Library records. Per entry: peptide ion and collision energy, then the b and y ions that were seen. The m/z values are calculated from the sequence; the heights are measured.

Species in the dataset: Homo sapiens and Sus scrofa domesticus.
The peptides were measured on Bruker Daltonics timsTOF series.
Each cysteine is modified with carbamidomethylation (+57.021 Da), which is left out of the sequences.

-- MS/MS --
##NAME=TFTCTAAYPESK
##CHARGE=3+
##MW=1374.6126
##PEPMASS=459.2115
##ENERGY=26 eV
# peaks
m/z 363.187 RelativeIntensity 30 ion y3
m/z 460.240 RelativeIntensity 90 ion y4
m/z 510.202 RelativeIntensity 80 ion b4
m/z 623.304 RelativeIntensity 77 ion y5
m/z 694.341 RelativeIntensity 100 ion y6
m/z 765.378 RelativeIntensity 93 ion y7
m/z 866.425 RelativeIntensity 12 ion y8
m/z 1026.456 RelativeIntensity 61 ion y9

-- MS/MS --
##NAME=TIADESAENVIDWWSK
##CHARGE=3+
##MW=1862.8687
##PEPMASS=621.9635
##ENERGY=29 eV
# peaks
m/z 401.203 RelativeIntensity 70 ion b4
m/z 420.224 RelativeIntensity 75 ion y3
m/z 617.278 RelativeIntensity 47 ion b6
m/z 721.330 RelativeIntensity 100 ion y5
m/z 817.357 RelativeIntensity 25 ion b8
m/z 825.376 RelativeIntensity 39 ion y14++
m/z 834.414 RelativeIntensity 26 ion y6
m/z 931.400 RelativeIntensity 21 ion b9
m/z 933.483 RelativeIntensity 8 ion y7
m/z 1030.469 RelativeIntensity 53 ion b10
m/z 1047.526 RelativeIntensity 58 ion y8
m/z 1176.568 RelativeIntensity 89 ion y9

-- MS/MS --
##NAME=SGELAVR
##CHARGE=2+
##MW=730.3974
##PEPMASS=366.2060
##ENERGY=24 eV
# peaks
m/z 274.103 RelativeIntensity 5 ion b3
m/z 345.224 RelativeIntensity 63 ion y3
m/z 387.187 RelativeIntensity 79 ion b4
m/z 458.225 RelativeIntensity 32 ion b5
m/z 458.309 RelativeIntensity 77 ion y4
m/z 587.351 RelativeIntensity 100 ion y5
m/z 644.373 RelativeIntensity 41 ion y6

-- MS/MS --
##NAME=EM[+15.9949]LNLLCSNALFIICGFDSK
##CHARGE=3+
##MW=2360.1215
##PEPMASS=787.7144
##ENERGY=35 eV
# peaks
m/z 496.240 RelativeIntensity 59 ion y4
m/z 553.262 RelativeIntensity 61 ion y5
m/z 617.296 RelativeIntensity 100 ion b5
m/z 713.292 RelativeIntensity 38 ion y6
m/z 826.376 RelativeIntensity 61 ion y7
m/z 939.460 RelativeIntensity 11 ion y8
m/z 1086.529 RelativeIntensity 27 ion y9
m/z 1162.523 RelativeIntensity 90 ion b10
m/z 1199.613 RelativeIntensity 52 ion y10

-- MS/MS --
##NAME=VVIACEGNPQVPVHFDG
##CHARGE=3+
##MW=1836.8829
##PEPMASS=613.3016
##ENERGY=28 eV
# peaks
m/z 312.228 RelativeIntensity 81 ion b3
m/z 475.194 RelativeIntensity 70 ion y4
m/z 498.251 RelativeIntensity 100 ion y9++
m/z 671.315 RelativeIntensity 75 ion y6
m/z 672.339 RelativeIntensity 62 ion b6
m/z 729.360 RelativeIntensity 21 ion b7
m/z 763.838 RelativeIntensity 51 ion y14++
m/z 770.383 RelativeIntensity 53 ion y7
m/z 820.380 RelativeIntensity 67 ion y15++
m/z 843.403 RelativeIntensity 54 ion b8
m/z 898.442 RelativeIntensity 43 ion y8
m/z 995.495 RelativeIntensity 40 ion y9
m/z 1167.583 RelativeIntensity 68 ion b11

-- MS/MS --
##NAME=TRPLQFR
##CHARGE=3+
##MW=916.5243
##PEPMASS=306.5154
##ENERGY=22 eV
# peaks
m/z 258.156 RelativeIntensity 77 ion b2
m/z 322.187 RelativeIntensity 91 ion y2
m/z 355.209 RelativeIntensity 60 ion b3
m/z 408.746 RelativeIntensity 81 ion y6++
m/z 450.246 RelativeIntensity 100 ion y3
m/z 468.293 RelativeIntensity 82 ion b4
m/z 563.330 RelativeIntensity 52 ion y4
m/z 660.383 RelativeIntensity 29 ion y5

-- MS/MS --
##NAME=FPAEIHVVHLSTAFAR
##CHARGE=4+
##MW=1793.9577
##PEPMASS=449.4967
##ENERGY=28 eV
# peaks
m/z 464.262 RelativeIntensity 58 ion y4
m/z 565.309 RelativeIntensity 23 ion y5
m/z 619.344 RelativeIntensity 69 ion y11++
m/z 652.341 RelativeIntensity 100 ion y6
m/z 765.425 RelativeIntensity 53 ion y7
m/z 794.420 RelativeIntensity 31 ion b7
m/z 902.484 RelativeIntensity 37 ion y8
m/z 1001.553 RelativeIntensity 33 ion y9

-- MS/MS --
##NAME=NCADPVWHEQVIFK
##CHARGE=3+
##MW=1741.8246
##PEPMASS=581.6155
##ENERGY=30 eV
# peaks
m/z 204.136 RelativeIntensity 99 ion y3++
m/z 294.181 RelativeIntensity 100 ion y2
m/z 346.118 RelativeIntensity 49 ion b3
m/z 407.265 RelativeIntensity 74 ion y3
m/z 450.751 RelativeIntensity 22 ion y7++
m/z 506.334 RelativeIntensity 39 ion y4
m/z 543.790 RelativeIntensity 98 ion y8++
m/z 593.324 RelativeIntensity 66 ion y9++
m/z 634.392 RelativeIntensity 87 ion y5
m/z 641.851 RelativeIntensity 64 ion y10++
m/z 657.266 RelativeIntensity 48 ion b6
m/z 668.791 RelativeIntensity 58 ion b11++
m/z 699.364 RelativeIntensity 87 ion y11++
m/z 734.883 RelativeIntensity 62 ion y12++
m/z 763.435 RelativeIntensity 63 ion y6
m/z 900.494 RelativeIntensity 45 ion y7
m/z 1086.573 RelativeIntensity 54 ion y8
m/z 1185.641 RelativeIntensity 10 ion y9
m/z 1282.694 RelativeIntensity 53 ion y10
m/z 1397.721 RelativeIntensity 44 ion y11

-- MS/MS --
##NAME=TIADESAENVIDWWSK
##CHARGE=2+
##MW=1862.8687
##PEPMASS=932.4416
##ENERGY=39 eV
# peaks
m/z 215.139 RelativeIntensity 69 ion b2
m/z 420.224 RelativeIntensity 59 ion y3
m/z 530.246 RelativeIntensity 96 ion b5
m/z 606.303 RelativeIntensity 50 ion y4
m/z 617.278 RelativeIntensity 64 ion b6
m/z 688.315 RelativeIntensity 100 ion b7
m/z 721.330 RelativeIntensity 57 ion y5
m/z 817.357 RelativeIntensity 23 ion b8
m/z 834.414 RelativeIntensity 9 ion y6
m/z 931.400 RelativeIntensity 86 ion b9
m/z 933.483 RelativeIntensity 52 ion y7
m/z 1030.469 RelativeIntensity 65 ion b10
m/z 1047.526 RelativeIntensity 36 ion y8
m/z 1334.638 RelativeIntensity 46 ion y11
m/z 1463.680 RelativeIntensity 21 ion y12
m/z 1578.707 RelativeIntensity 26 ion y13